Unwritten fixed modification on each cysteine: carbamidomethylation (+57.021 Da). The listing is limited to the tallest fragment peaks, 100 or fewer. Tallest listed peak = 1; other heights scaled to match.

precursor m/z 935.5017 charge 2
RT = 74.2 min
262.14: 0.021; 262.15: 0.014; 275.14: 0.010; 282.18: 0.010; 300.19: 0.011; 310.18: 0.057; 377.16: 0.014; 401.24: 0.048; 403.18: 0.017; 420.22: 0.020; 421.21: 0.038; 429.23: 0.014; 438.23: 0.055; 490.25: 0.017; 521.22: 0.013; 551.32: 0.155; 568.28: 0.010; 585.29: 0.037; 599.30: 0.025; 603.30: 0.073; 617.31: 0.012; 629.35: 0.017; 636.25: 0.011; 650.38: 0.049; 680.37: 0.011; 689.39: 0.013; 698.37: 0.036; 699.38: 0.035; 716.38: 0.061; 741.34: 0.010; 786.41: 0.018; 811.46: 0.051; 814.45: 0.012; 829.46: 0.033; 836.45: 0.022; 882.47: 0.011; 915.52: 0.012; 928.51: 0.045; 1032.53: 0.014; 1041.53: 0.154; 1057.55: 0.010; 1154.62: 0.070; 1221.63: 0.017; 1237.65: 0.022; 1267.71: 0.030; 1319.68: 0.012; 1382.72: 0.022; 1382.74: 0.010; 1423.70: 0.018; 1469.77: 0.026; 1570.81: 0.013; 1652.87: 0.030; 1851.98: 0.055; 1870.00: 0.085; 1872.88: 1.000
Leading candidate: TVVTSDLINNYVLQYK (near certain)
Modified residues: none; Molecular formula: C85H136N20O27; Monoisotopic mass: 1868.9884 Da; Matched intensity: 45%; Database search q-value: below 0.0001; Protein match: Peptidoglycan hydrolase (SAMN05444388_11381, A0A1M5UBY8); Protein positions: 68-83; Measured neutral mass: 1868.989 Da
Ion assignments: 282.18 is b3-H2O | 300.19 is b3 | 310.18 is y2 | 401.24 is b4 | 403.18 is internal VTSD | 420.22 is y3-H2O | 421.21 is y3-NH3 | 429.23 is internal SDLI | 438.23 is y3 | 551.32 is y4 | 585.29 is b6-H2O | 603.30 is b6 | 650.38 is y5 | 698.37 is b7-H2O | 716.38 is b7 | 811.46 is b8-H2O | 829.46 is b8 | 1041.53 is y8 | 1057.55 is b10 | 1154.62 is y9 | 1267.71 is y10 | 1319.68 is b12 | 1382.72 is y11 | 1469.77 is y12 | 1570.81 is y13 | 1652.87 is y14-NH3 | 1870.00 is p

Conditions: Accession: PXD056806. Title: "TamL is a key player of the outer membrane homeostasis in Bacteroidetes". Source organism: Flavobacterium johnsoniae. Recorded for this sample: medium: CYE medium. Protease: trypsin. Analysis was carried out on timsTOF Pro.